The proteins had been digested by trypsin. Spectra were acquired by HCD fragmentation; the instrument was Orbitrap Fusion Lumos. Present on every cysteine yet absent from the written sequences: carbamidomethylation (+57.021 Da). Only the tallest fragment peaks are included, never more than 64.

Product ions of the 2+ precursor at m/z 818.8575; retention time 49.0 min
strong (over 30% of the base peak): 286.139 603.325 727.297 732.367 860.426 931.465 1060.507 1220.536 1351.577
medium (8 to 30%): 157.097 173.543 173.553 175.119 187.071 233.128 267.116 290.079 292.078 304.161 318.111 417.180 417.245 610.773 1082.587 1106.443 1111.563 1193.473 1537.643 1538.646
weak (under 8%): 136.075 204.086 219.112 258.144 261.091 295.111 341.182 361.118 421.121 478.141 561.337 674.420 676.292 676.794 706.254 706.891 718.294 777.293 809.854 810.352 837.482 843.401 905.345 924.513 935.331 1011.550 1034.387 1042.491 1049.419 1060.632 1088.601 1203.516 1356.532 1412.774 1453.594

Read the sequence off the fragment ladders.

Precursor m/z 818.8575 at 2+ works out to 1635.700 Da neutral mass.

The y series is read from the C-terminus and starts from water plus a proton (19.018):
y1 175.119: +156.101 = R
y2 304.161: +129.042 = E
y3 417.245: +113.084 = L/I
y4 603.325: +186.080 = W
y5 732.367: +129.042 = E
y6 860.426: +128.059 = Q
y7 931.465: +71.039 = A
y8 1060.507: +129.042 = E
y9 1220.536: +160.029 = C(+57.02)
y10 1351.577: +131.041 = M
y ion 1537.643: +186.066 = tentatively W, or A + D, or E + G, order unknown
Spacing between the final y ion and MH+: 99.06 = V

Series: b; read from: N-terminus; start: a proton (1.007):
b ion 157.097: +156.090 = tentatively R, or G + V, order unknown
b ion 286.139: +129.042 = E
b ion 417.180: +131.041 = M
b ion 706.254: +289.074 = tentatively C(+57.02) + E, order unknown
b ion 777.293: +71.039 = A
b ion 905.345: +128.052 = Q
b ion 1034.387: +129.042 = E

From b 157.097, y 1537.643 and the neutral mass: 57.03 = G

The matching sequence is VGEMCEAQEWIER, which has a calculated mass of 1635.702 Da. Telling L from I takes more than these masses.

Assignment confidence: secure
Interpreted peaks:
- b2, 157.097
- y1, 175.119
- int GE, 187.071
- a3, 258.144
- int EM, 261.091
- b3, 286.139
- int CE, 290.079
- int MC, 292.078
- y2, 304.161
- int GEM, 318.111
- int CEA, 361.118
- b4, 417.180
- y3, 417.245
- int EMC, 421.121
- int GEMC, 478.141
- y4, 603.325
- y9²⁺, 610.773
- y10²⁺, 676.292
- y10²⁺ 13C, 676.794
- b6, 706.254
- y5, 732.367
- b7, 777.293
- p-H2O²⁺, 809.854
- p-NH3²⁺, 810.352
- y6-NH3, 843.401
- y6, 860.426
- b8, 905.345
- y7, 931.465
- b9, 1034.387
- y8-H2O, 1042.491
- y8, 1060.507
- y9-NH3, 1203.516
- y9, 1220.536
- y10, 1351.577
- y12, 1537.643
- y12 13C, 1538.646